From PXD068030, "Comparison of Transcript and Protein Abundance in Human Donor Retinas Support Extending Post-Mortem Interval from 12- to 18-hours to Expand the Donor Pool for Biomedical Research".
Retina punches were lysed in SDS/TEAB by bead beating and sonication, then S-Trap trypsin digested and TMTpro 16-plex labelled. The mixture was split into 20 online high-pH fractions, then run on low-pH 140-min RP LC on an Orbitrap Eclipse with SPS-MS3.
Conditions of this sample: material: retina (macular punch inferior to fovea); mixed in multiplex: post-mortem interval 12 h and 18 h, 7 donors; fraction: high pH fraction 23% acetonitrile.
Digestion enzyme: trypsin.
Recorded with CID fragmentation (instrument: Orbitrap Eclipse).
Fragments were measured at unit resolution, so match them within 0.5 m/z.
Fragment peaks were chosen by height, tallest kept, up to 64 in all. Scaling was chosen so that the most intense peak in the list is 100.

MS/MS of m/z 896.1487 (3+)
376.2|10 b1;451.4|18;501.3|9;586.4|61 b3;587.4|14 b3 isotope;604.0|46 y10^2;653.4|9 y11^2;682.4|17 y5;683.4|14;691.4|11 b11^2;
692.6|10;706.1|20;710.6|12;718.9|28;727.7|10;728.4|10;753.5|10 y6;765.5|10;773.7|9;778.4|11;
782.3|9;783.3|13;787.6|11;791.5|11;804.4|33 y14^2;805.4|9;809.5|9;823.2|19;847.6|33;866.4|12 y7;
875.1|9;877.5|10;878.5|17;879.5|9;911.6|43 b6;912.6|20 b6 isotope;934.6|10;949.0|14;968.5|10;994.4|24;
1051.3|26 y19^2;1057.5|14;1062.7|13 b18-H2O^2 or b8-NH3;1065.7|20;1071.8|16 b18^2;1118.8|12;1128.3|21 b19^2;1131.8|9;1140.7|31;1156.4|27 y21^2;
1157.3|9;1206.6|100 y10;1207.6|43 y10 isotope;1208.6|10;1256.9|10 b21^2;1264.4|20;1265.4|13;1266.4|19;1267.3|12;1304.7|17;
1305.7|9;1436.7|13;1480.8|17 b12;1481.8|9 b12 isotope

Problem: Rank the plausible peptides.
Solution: (+304.21)-APLPPMPASQSVPQDLAHIQER 0.99

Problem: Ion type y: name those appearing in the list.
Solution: y5, y6, y7, y10, y11, y14, y19 and y21.

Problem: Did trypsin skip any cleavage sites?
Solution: None present.

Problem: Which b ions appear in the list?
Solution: b1, b3, b6, b11, b12, b18, b19 and b21.